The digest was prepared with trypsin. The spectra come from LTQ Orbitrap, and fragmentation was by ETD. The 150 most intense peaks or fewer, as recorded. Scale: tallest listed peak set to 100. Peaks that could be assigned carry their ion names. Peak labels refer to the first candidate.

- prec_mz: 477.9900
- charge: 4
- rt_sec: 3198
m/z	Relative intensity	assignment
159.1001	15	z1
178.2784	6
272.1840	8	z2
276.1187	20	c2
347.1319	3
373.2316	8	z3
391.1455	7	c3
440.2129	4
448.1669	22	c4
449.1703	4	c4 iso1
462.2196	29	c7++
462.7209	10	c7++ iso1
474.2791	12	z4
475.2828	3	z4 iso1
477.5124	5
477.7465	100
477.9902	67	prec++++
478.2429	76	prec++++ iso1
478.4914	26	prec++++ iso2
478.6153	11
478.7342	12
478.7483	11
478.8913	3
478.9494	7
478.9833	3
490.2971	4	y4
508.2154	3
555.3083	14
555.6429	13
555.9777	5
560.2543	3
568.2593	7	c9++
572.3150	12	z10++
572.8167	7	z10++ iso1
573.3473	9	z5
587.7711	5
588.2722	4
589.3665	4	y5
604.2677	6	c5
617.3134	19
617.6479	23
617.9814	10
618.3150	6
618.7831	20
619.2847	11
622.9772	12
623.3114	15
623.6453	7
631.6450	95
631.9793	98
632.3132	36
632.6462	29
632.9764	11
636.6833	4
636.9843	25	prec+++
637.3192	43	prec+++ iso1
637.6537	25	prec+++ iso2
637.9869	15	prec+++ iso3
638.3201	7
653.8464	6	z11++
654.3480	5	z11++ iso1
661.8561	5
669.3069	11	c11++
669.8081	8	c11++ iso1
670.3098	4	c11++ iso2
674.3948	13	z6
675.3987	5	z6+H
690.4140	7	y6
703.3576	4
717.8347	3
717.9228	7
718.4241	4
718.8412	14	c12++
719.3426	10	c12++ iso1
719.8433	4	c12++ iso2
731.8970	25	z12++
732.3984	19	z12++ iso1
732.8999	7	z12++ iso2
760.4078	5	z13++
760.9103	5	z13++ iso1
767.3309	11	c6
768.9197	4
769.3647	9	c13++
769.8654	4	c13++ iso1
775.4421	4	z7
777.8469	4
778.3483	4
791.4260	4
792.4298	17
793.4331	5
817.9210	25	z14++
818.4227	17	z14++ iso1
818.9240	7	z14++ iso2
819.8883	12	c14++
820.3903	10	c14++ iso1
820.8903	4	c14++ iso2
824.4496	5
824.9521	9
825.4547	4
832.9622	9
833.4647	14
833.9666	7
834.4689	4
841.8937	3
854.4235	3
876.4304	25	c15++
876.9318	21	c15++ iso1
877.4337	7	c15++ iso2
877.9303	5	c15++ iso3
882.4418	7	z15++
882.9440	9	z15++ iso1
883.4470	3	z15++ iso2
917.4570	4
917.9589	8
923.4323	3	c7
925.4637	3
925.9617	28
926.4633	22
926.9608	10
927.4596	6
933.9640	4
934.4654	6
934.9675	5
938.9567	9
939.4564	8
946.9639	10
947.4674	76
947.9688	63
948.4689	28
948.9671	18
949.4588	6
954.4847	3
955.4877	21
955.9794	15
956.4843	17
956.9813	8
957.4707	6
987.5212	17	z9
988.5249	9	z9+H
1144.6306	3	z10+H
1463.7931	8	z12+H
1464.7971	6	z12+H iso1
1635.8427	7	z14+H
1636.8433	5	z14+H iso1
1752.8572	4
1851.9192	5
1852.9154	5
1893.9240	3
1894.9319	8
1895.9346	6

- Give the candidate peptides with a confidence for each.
  EEDGRYRDPTTVTTLR - 0.99

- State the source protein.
  Serine/threonine-protein phosphatase 2A 55 kDa regulatory subunit B alpha isoform (Ppp2r2a, Q6P1F6), residues 138 to 153.